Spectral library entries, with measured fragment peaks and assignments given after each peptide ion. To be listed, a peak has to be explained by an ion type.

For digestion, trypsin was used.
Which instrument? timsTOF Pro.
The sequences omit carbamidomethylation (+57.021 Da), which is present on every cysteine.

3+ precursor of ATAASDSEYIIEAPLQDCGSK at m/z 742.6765
[291.160, 0.02] y_3
[402.196, 0.02] b_5
[419.136, 0.01] int SDSE
[451.195, 0.05] y_4
[493.227, 0.02] int SEYI
[495.168, 0.02] int DSEY
[566.220, 0.08] y_5
[676.262, 0.11] y_6-H2O
[694.277, 0.12] y_6
[705.304, 0.02] a_8
[715.289, 0.08] b_8-H2O
[733.295, 0.10] b_8
[807.360, 0.15] y_7
[868.365, 0.03] a_9
[878.350, 0.15] b_9-H2O
[886.398, 0.02] y_8-H2O
[896.361, 0.24] b_9
[904.415, 1.00] y_8
[975.452, 0.28] y_9
[991.427, 0.08] b_10-H2O
[1009.448, 0.15] b_10
[1086.490, 0.02] y_10-H2O
[1104.492, 0.10] y_10
[1122.526, 0.01] b_11
[1217.574, 0.07] y_11
[1251.562, 0.03] b_12
Posterior probability: 0.99